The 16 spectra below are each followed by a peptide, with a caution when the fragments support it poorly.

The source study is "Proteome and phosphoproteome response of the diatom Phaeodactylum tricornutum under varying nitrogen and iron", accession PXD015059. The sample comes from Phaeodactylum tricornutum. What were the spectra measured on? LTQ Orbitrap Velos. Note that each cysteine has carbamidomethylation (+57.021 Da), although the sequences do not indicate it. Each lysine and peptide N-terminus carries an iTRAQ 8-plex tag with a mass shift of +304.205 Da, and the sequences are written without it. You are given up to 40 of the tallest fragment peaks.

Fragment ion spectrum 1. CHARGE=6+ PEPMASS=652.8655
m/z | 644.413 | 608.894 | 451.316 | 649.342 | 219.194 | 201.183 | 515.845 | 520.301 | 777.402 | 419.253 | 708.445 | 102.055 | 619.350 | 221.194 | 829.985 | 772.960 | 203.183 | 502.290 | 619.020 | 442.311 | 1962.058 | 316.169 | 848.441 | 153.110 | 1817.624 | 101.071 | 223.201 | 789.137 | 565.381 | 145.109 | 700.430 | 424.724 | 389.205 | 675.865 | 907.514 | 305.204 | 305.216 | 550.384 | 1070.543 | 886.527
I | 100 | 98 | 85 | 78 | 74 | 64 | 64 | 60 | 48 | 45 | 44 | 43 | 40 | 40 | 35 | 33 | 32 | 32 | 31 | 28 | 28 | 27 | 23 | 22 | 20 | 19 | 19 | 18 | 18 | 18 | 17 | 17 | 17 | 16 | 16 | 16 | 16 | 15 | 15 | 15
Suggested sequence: NTEQAETLADKSDQLNEQASVFKK with an M+1 precursor
Certainty: 0.98
Modified residues: only the fixed ones
Formula: C141[13C]28H280N44[15N]4O56
Theoretical neutral mass: 3910.1359 Da
Explained peaks:
- y1, 451.316
- y2++, 442.311
- y3++, 515.845
- y4++, 565.381
- y5++, 608.894
- y6++, 644.413
- y7++, 708.445
- y8++, 772.960
- y9++, 829.985
- y10++, 886.527
- y16+++, 907.514
- b1, 419.253
- b2, 520.301
- b3, 649.342
- b4, 777.402
- b5, 848.441
- b14++, 1070.543
- b2-H2O, 502.290
- imm. Q, 101.071
- imm. E, 102.055
- cleaved tag, 305.216

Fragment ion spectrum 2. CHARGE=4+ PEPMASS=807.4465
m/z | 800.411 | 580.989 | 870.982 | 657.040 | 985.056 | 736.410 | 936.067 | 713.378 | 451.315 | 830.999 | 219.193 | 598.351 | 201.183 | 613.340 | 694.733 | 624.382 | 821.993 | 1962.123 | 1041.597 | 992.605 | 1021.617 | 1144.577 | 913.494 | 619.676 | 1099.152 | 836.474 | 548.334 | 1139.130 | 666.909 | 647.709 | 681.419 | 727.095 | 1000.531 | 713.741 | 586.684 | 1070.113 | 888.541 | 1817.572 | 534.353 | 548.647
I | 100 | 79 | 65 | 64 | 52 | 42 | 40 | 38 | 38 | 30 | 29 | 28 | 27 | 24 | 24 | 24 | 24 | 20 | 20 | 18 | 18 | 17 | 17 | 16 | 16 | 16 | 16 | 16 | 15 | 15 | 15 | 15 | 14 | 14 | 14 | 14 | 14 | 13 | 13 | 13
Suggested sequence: KEQRLS(ph)QLSPLLGSSLSDM(ox)K with an M+1 precursor
Certainty: 0.90
Also possible: KEQRLSQLS(ph)PLLGSSLSDM(ox)K with an M+1 precursor (prob. 0.05)
The doubt is over which residue is modified.
Modified residues: phosphorylation on S6 and oxidation on M19
Formula: C115[13C]21H238N36[15N]3O45PS
Theoretical neutral mass: 3224.7608 Da
Explained peaks (top candidate):
- y1, 451.315
- y2, 598.351
- y3, 713.378
- y4, 800.411
- y5, 913.494
- y6, 1000.531
- y8, 1144.577
- b8++, 836.474
- b11++, 985.056
- b11+++, 657.040
- b12++, 1041.597
- b12+++, 694.733
- b13++, 1070.113
- b13+++, 713.741
- y2-CH4SO, 534.353
- y4-CH4SO, 736.410
- b6-H3PO4++, 666.909
- b9-H3PO4++, 830.999
- b9-H2O++, 870.982
- b11-H3PO4++, 936.067
- b12-H3PO4++, 992.605

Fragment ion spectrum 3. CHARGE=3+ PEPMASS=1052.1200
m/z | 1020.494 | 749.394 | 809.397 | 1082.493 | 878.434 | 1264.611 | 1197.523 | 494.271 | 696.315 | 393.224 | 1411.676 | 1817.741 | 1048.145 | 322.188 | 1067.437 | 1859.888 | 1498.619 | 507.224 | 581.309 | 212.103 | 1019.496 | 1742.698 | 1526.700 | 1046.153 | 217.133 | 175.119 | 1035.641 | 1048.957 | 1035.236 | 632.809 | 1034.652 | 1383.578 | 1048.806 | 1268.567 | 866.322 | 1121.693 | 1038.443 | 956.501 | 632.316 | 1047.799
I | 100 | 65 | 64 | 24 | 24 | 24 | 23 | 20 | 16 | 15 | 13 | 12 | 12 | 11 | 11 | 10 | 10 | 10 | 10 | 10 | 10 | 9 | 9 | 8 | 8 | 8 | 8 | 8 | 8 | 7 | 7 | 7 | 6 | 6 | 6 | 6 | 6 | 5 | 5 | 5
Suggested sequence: EM(ox)DLPNPFFDEDDADGM(ox)EPASTAFR with an M+1 precursor
Certainty: 0.99
Modified residues: oxidation on M2 and oxidation on M17
Formula: C128[13C]7H197N32[15N]O50S2
Theoretical neutral mass: 3152.3534 Da
Explained peaks:
- y1, 175.119
- y2, 322.188
- y3, 393.224
- y4, 494.271
- y7, 749.394
- y8, 878.434
- y10, 1082.493
- y11, 1197.523
- y12, 1268.567
- y13, 1383.578
- y14, 1498.619
- y16, 1742.698
- y19++, 1067.437
- b3, 696.315
- b4, 809.397
- b6, 1020.494
- b8, 1264.611
- b9, 1411.676
- b10, 1526.700
- b3-CH4SO, 632.316
- b6-CH4SO, 956.501
- internal PN, 212.103
- internal PFFD, 507.224

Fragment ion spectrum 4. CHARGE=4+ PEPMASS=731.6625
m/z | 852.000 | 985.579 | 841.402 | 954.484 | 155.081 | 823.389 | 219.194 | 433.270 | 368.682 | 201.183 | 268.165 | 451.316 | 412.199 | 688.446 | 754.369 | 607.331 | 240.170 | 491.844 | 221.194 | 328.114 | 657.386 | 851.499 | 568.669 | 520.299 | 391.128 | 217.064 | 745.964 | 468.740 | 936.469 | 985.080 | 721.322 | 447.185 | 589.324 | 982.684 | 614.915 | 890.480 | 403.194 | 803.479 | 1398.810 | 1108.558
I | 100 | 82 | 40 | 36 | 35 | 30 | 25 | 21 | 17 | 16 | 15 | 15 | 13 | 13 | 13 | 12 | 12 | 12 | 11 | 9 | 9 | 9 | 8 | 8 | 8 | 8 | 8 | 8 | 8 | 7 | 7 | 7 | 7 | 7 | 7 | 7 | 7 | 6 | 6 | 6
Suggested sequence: QSSM(ox)SIPGIPDDFFVVKK
Certainty: 0.99
Modified residues: oxidation on M4
Formula: C112[13C]21H215N30[15N]3O37S
Theoretical neutral mass: 2922.6293 Da
Explained peaks:
- y1, 451.316
- y3, 982.684
- y3++, 491.844
- y5++, 614.915
- y6++, 688.446
- y7++, 745.964
- y8++, 803.479
- y9++, 852.000
- y12++, 985.579
- y12+++, 657.386
- b1, 433.270
- b2, 520.299
- b3, 607.331
- b4, 754.369
- b5, 841.402
- b6, 954.484
- b8, 1108.558
- b3-H2O, 589.324
- b5-H2O, 823.389
- b6-CH4SO, 890.480
- b6-H2O, 936.469
- internal PG, 155.081
- internal IPG, 268.165
- internal PDD, 328.114
- internal PDDFFV, 721.322

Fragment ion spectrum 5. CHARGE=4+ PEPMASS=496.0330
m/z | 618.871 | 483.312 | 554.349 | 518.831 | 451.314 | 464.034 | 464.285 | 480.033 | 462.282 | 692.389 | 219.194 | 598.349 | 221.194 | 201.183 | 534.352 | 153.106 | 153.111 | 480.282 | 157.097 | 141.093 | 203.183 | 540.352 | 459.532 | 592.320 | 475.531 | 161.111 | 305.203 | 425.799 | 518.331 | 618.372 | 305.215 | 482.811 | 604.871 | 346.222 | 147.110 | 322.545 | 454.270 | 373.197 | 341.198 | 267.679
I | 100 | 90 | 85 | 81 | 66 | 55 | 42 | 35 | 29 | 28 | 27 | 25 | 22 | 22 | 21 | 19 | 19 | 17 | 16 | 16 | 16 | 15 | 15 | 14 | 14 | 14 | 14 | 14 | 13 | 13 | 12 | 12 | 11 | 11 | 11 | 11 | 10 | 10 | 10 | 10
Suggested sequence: LKDAAEM(ox)M(ox)K
Certainty: 0.99
Modified residues: oxidation on M7 and oxidation on M8
Formula: C64[13C]21H149N20[15N]3O25S2
Theoretical neutral mass: 1980.1152 Da
Explained peaks:
- y1, 451.314
- y2, 598.349
- y3++, 373.197
- b2++, 425.799
- b3++, 483.312
- b4++, 518.831
- b5++, 554.349
- b6++, 618.871
- b7++, 692.389
- y2-CH4SO, 534.352
- y3-CH4SO++, 341.198
- p-CH4SO++++, 480.033
- cleaved tag, 305.215
- p-CH4SO++++ 13C, 480.282

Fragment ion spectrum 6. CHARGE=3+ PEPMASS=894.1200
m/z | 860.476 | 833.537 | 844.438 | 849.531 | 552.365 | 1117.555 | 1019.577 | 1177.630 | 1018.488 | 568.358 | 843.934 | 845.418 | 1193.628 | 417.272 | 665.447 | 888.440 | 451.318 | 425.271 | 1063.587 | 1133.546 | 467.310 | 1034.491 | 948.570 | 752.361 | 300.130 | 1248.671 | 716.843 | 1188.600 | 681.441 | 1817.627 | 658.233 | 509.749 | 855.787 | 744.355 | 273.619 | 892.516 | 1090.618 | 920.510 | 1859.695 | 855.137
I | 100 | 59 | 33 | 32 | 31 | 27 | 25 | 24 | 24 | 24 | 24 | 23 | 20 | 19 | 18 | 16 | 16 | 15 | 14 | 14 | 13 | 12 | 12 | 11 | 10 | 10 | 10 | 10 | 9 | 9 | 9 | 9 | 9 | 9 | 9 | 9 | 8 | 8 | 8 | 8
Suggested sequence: no reliable match

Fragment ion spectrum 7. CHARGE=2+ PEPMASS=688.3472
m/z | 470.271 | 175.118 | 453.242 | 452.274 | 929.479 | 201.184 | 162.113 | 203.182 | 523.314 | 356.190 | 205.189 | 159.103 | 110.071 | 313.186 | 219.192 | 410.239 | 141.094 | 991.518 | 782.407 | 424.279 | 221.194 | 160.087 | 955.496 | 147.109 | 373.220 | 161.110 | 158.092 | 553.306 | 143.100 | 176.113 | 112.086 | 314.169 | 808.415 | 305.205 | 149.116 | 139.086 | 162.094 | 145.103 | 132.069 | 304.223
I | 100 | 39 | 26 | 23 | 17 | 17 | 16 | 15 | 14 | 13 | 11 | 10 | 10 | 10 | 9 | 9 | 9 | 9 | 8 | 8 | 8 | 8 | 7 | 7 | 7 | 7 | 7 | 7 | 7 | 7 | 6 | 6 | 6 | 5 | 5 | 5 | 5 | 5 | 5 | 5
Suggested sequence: FATTT(ph)PPTR
Certainty: 0.90
Modified residues: phosphorylation on T5
Formula: C51[13C]7H95N15[15N]O20P
Theoretical neutral mass: 1374.6851 Da
Explained peaks:
- y1, 175.118
- y3, 373.220
- y4, 470.271
- b1, 452.274
- b2, 523.314
- y1-NH3, 158.092
- y3-NH3, 356.190
- y4-NH3, 453.242
- y5-H3PO4, 553.306
- a1, 424.279
- imm. R-NH3, 112.086

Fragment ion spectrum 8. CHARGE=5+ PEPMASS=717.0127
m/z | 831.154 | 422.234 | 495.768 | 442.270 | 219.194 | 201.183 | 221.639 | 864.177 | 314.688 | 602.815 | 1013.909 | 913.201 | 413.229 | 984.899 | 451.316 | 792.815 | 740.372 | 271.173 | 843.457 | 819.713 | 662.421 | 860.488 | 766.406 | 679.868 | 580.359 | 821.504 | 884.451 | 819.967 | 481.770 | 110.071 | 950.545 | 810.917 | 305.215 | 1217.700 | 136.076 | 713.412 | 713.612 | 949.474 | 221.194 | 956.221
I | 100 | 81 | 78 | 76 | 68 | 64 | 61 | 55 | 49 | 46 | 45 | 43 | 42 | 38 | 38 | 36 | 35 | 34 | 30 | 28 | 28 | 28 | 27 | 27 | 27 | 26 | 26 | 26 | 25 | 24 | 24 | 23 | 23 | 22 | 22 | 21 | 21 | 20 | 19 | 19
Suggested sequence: HVSSQFVDYLDKAKVEAGIEK with an M+1 precursor
Certainty: 0.99
Modified residues: only the fixed ones
Formula: C134[13C]28H263N39[15N]4O46
Theoretical neutral mass: 3579.0383 Da
Explained peaks:
- y1, 451.316
- y2, 580.359
- y5, 821.504
- y6, 950.545
- y10+++, 662.421
- y13+++, 792.815
- y14+++, 831.154
- y15+++, 864.177
- y16+++, 913.201
- y18+++, 984.899
- y19+++, 1013.909
- b1, 442.270
- b1++, 221.639
- b2++, 271.173
- b3++, 314.688
- b5, 843.457
- b5++, 422.234
- b6++, 495.768
- b8++, 602.815
- b5-H2O++, 413.229
- p-NH3^5, 713.412
- imm. H, 110.071
- imm. Y, 136.076
- cleaved tag, 305.215
- p-NH3^5 13C, 713.612

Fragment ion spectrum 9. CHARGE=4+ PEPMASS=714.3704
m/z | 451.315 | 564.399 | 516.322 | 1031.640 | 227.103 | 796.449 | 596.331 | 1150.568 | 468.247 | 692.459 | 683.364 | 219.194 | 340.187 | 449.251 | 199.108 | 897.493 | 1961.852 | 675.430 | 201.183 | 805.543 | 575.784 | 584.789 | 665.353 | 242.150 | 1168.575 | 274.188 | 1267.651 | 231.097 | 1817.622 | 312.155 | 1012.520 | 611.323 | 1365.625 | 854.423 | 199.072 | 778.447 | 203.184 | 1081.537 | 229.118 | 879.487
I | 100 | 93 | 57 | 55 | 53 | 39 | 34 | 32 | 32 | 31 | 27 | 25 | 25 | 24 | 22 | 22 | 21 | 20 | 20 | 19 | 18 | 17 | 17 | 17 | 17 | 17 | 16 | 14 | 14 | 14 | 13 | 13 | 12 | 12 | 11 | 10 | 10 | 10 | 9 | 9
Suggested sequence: YQSLTDS(ph)SVLDTEPELQIK
Certainty: 0.60
Also possible: YQSLTDSS(ph)VLDTEPELQIK (prob. 0.40)
The doubt is over which residue is modified.
Explained peaks (top candidate):
- y1, 451.315
- y2, 564.399
- y3, 692.459
- y4, 805.543
- y6, 1031.640
- y6++, 516.322
- b2, 596.331
- b3, 683.364
- b4, 796.449
- b5, 897.493
- b6, 1012.520
- b9, 1365.625
- y2-NH3++, 274.188
- y3-NH3, 675.430
- b3-H2O, 665.353
- b5-H2O, 879.487
- b7-H3PO4, 1081.537
- b8-H3PO4, 1168.575
- b9-H3PO4, 1267.651
- internal EP-CO, 199.108
- internal EP, 227.103
- internal LD, 229.118
- internal TE, 231.097
- internal LQ, 242.150
- internal PEL, 340.187
- internal PELQ, 468.247

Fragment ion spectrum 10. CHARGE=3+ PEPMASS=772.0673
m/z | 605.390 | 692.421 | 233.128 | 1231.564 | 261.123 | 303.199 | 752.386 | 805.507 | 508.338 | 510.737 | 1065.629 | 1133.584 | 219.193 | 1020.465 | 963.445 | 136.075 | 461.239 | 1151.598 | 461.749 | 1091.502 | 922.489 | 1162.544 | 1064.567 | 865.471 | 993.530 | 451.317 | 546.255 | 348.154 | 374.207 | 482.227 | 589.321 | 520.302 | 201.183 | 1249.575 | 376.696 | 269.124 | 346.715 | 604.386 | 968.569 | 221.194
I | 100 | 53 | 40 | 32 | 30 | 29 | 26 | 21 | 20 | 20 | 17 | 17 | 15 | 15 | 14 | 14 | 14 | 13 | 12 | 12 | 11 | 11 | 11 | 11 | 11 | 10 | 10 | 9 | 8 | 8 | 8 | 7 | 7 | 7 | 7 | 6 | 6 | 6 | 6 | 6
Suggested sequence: TNS(ph)YLGAASPYLSPGK
Certainty: 0.95
Modified residues: phosphorylation on S3
Formula: C87[13C]14H161N24[15N]2O33P
Theoretical neutral mass: 2313.1867 Da
Explained peaks:
- y1, 451.317
- y2, 508.338
- y3, 605.390
- y3++, 303.199
- y4, 692.421
- y4++, 346.715
- y5, 805.507
- y6, 968.569
- y7, 1065.629
- b2, 520.302
- b5, 963.445
- b6, 1020.465
- b7, 1091.502
- b8, 1162.544
- b9, 1249.575
- b3-H3PO4, 589.321
- b4-H3PO4, 752.386
- b5-H3PO4, 865.471
- b6-H3PO4, 922.489
- b7-H3PO4, 993.530
- b8-H3PO4, 1064.567
- b9-H3PO4, 1151.598
- b9-H2O, 1231.564
- internal PY-CO, 233.128
- internal PY, 261.123
- internal SPY, 348.154
- internal PYL, 374.207
- internal SPYL, 461.239
- imm. Y, 136.075

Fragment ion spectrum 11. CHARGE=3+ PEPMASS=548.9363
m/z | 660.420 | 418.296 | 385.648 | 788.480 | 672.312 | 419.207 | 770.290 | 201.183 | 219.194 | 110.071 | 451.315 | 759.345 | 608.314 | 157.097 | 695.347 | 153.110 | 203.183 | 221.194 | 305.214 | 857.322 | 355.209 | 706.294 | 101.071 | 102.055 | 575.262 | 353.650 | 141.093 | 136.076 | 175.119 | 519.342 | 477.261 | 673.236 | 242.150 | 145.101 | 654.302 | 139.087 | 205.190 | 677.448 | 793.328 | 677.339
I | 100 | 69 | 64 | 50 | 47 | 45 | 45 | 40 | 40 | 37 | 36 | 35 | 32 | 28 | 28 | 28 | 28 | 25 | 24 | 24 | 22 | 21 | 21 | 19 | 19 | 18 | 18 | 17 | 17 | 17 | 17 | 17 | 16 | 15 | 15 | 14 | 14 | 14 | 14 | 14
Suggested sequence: LELQSPSS(ph)PM(ox)R
Certainty: 0.90
Also possible: LELQSPSS(ph)P(ox)MR (prob. 0.10)
The doubt is over which residue is modified.
Modified residues: phosphorylation on S8 and oxidation on M10
Formula: C59[13C]7H114N18[15N]O25PS
Theoretical neutral mass: 1643.7897 Da
Explained peaks (top candidate):
- y1, 175.119
- y3, 419.207
- y5, 673.236
- y6, 770.290
- y6++, 385.648
- y7, 857.322
- b1, 418.296
- b3, 660.420
- b4, 788.480
- y3-CH4SO, 355.209
- y5-H3PO4, 575.262
- y6-H3PO4, 672.312
- y6-CH4SO, 706.294
- y6-CH4SO++, 353.650
- y7-H3PO4, 759.345
- y7-CH4SO, 793.328
- a2, 519.342
- internal LQ, 242.150
- imm. Q, 101.071
- imm. E, 102.055
- cleaved tag, 305.214

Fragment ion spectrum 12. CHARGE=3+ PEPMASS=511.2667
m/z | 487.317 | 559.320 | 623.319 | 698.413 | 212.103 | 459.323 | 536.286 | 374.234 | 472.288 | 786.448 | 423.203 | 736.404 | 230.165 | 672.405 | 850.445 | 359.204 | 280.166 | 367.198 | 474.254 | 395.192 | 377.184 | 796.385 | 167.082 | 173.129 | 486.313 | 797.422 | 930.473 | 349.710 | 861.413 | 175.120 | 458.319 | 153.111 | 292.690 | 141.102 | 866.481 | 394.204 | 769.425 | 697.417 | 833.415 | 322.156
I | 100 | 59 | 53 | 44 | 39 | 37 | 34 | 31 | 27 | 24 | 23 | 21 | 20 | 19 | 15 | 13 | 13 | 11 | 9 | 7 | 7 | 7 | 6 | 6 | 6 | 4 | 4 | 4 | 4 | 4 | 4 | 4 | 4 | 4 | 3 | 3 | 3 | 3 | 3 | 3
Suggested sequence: no confident match

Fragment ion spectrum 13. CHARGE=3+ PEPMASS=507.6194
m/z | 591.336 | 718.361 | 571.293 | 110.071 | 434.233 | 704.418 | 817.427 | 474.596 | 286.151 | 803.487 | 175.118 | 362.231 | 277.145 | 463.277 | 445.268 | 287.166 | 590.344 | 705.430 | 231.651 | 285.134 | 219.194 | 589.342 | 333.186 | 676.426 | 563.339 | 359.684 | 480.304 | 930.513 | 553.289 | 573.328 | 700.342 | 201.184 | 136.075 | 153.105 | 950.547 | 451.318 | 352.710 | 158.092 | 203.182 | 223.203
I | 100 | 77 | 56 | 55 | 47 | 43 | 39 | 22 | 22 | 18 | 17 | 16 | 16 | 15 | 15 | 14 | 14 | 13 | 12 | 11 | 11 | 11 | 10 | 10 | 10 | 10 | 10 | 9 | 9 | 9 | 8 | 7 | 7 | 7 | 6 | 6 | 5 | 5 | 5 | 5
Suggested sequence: GTQIVFHTASR
Certainty: 0.99
Modified residues: only the fixed ones
Formula: C60[13C]7H109N20[15N]O19
Theoretical neutral mass: 1519.8414 Da
Explained peaks:
- y1, 175.118
- y3, 333.186
- y4, 434.233
- y5, 571.293
- y5++, 286.151
- y6, 718.361
- y6++, 359.684
- y7, 817.427
- y8, 930.513
- b1, 362.231
- b2, 463.277
- b3, 591.336
- b4, 704.418
- b5, 803.487
- b6, 950.547
- y1-NH3, 158.092
- y5-H2O, 553.289
- y5-H2O++, 277.145
- y6-H2O, 700.342
- b2-H2O, 445.268
- b3-H2O, 573.328
- a3, 563.339
- a4, 676.426
- internal FH, 285.134
- imm. H, 110.071
- b4 13C, 705.430

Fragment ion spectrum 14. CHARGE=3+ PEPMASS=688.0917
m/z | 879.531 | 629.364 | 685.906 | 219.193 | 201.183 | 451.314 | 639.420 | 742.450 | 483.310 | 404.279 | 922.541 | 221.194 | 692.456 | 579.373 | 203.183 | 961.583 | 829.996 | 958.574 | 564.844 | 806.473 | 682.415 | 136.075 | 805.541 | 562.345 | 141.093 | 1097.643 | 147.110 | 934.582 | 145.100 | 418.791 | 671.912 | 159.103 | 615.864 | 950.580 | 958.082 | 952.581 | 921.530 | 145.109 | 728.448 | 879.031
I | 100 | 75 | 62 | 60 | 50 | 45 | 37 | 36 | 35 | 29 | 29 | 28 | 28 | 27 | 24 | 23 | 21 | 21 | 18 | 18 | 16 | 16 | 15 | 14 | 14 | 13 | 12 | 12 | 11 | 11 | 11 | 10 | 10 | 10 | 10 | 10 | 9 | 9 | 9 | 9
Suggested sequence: VKEYELLQK
Certainty: 0.99
Modified residues: only the fixed ones
Formula: C74[13C]21H160N21[15N]3O25
Theoretical neutral mass: 2061.2602 Da
Explained peaks:
- y1, 451.314
- y2, 579.373
- y3, 692.456
- y4, 805.541
- y5, 934.582
- y6, 1097.643
- y8++, 829.996
- b1, 404.279
- b2++, 418.791
- b3++, 483.310
- b4++, 564.844
- b5++, 629.364
- b6++, 685.906
- b7++, 742.450
- b8++, 806.473
- y2-NH3, 562.345
- p-NH3+++, 682.415
- imm. Y, 136.075

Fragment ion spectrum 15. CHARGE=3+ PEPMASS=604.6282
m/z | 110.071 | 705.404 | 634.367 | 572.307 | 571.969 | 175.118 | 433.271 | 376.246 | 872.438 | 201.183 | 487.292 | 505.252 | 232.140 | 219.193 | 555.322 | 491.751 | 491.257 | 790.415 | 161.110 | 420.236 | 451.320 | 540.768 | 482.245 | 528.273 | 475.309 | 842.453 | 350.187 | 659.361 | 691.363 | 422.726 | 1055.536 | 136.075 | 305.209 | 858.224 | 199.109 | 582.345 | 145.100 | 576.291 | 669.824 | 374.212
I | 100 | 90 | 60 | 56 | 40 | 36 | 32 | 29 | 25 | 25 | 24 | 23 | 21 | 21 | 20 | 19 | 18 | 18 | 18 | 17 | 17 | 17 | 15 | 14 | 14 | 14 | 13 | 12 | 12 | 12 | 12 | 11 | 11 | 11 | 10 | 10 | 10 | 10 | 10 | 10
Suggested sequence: AGPEGS(ph)SHAFLQAR
Certainty: 0.85
Also possible: AGPEGSS(ph)HAFLQAR (prob. 0.15)
The doubt is over which residue is modified.
Modified residues: phosphorylation on S6
Formula: C68[13C]7H119N23[15N]O26P
Theoretical neutral mass: 1810.8670 Da
Explained peaks (top candidate):
- y1, 175.118
- y3, 374.212
- y4, 487.292
- y5, 634.367
- y6, 705.404
- y7, 842.453
- b1, 376.246
- b2, 433.271
- b4, 659.361
- y10-H3PO4, 1055.536
- y10-H3PO4++, 528.273
- y13-H3PO4++, 669.824
- b7-H3PO4, 872.438
- b8-H3PO4++, 505.252
- b9-H3PO4++, 540.768
- p-H3PO4+++, 571.969
- imm. H, 110.071
- cleaved tag, 305.209
- p-H3PO4+++ 13C, 572.307

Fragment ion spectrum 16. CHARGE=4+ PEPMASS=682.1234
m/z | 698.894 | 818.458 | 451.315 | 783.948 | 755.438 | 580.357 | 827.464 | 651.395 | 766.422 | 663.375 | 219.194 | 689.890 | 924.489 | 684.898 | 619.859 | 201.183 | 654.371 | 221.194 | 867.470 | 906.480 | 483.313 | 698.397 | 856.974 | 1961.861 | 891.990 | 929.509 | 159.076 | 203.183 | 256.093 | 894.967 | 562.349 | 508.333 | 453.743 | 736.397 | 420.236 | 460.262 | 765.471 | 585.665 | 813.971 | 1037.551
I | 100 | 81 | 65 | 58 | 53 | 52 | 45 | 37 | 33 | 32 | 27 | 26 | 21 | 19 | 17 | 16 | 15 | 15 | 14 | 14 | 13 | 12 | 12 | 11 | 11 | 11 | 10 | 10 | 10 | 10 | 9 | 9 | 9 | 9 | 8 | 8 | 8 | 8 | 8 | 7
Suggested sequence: DKIGSESALGSFGTDAEK with an M+1 precursor
Certainty: 0.99
Modified residues: only the fixed ones
Formula: C97[13C]21H194N29[15N]3O40
Theoretical neutral mass: 2723.4746 Da
Explained peaks:
- y1, 451.315
- y2, 580.357
- y3, 651.395
- y4, 766.422
- y5, 867.470
- y6, 924.489
- b1, 420.236
- b3++, 483.313
- b6++, 619.859
- b7++, 663.375
- b8++, 698.894
- b9++, 755.438
- b10++, 783.948
- b11++, 827.464
- b13++, 929.509
- b15++, 1037.551
- y2-H2O, 562.349
- y6-H2O, 906.480
- y6-H2O++, 453.743
- b7-H2O++, 654.371
- b8-H2O++, 689.890
- b11-H2O++, 818.458
- b12-H2O++, 891.990
- internal SA, 159.076